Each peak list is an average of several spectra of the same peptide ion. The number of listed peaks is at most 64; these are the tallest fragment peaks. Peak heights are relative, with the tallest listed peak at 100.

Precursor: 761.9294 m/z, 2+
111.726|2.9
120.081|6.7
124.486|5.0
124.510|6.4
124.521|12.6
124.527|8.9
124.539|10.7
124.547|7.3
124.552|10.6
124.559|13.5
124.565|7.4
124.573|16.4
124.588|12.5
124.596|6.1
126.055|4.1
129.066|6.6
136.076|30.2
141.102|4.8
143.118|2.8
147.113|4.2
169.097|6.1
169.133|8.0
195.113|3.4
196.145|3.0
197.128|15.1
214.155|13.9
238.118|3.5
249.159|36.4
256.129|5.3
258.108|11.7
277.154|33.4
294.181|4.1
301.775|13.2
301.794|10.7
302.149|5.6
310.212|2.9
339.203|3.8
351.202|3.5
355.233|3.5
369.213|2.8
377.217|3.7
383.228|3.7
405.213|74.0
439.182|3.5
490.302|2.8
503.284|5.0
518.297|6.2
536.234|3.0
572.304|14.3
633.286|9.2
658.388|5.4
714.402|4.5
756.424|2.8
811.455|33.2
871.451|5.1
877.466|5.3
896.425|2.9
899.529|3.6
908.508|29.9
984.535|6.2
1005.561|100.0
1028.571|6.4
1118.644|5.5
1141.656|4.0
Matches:
1) YLQLPPPPEDLLK (prob. 0.99)
Molecular formula: C73H115N15O20
Intensity explained: 56%
Assignments: immonium Y at 136.08; y1 at 147.11; int PP at 195.11; a2 at 249.16; b2 at 277.15; int QLP at 339.20; int LQL at 355.23; a3 at 377.22; b3 at 405.21; int PPED at 439.18; a4 at 490.30; y9++ at 503.28; b4 at 518.30; int PPPED at 536.23; int PPPPED at 633.29; y6 at 714.40; y7 at 811.46; y8 at 908.51; y9 at 1005.56; y10 at 1118.64

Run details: The sample under study is from Escherichia coli. The method of fragmentation was HCD.